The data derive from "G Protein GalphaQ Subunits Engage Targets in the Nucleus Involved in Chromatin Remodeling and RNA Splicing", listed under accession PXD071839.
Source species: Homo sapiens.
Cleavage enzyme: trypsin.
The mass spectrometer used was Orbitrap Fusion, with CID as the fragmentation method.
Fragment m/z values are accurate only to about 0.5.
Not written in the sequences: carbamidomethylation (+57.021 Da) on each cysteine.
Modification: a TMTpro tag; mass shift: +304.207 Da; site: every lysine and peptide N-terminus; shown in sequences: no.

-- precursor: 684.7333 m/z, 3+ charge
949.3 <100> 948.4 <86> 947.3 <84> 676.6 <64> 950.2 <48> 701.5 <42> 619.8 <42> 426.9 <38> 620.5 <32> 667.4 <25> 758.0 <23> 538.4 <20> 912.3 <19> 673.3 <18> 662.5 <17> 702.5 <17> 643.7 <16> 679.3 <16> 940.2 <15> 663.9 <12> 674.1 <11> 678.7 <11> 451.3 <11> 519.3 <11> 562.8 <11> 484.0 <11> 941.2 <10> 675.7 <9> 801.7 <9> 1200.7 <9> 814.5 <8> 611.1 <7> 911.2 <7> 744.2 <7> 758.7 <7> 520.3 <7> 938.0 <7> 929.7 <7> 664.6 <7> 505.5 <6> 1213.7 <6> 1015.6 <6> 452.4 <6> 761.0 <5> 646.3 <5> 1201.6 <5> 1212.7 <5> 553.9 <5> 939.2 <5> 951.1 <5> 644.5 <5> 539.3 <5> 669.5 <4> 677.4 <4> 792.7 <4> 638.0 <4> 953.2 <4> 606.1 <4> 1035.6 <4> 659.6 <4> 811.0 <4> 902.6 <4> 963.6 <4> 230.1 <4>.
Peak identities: 426.9 -> b_2++, 451.3 -> y_1, 484.0 -> b_3++, 519.3 -> b_4++, 538.4 -> y_2, 539.3 -> y_2 iso1, 553.9 -> b_5-H2O++, 562.8 -> b_5++, 619.8 -> b_6++, 667.4 -> b_7-H2O++, 676.6 -> b_7++, 701.5 -> y_3, 702.5 -> y_3 iso1, 758.0 -> b_8++, 801.7 -> b_9++, 814.5 -> y_4, 1015.6 -> y_6, 1200.7 -> y_8, 1201.6 -> y_8 iso1
Assignment: KDNASNIYSK
Match confidence: confident
Other possibilities: none close
Chemical formula: C72[13C]21H153N17[15N]6O27 | Bonds covered: 8 of 9 | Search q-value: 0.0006 | Protein match: Golgin subfamily A member 5 (GOLGA5, Q8TBA6) | Position in protein: 29-38 | Precursor neutral mass: 2051.178 Da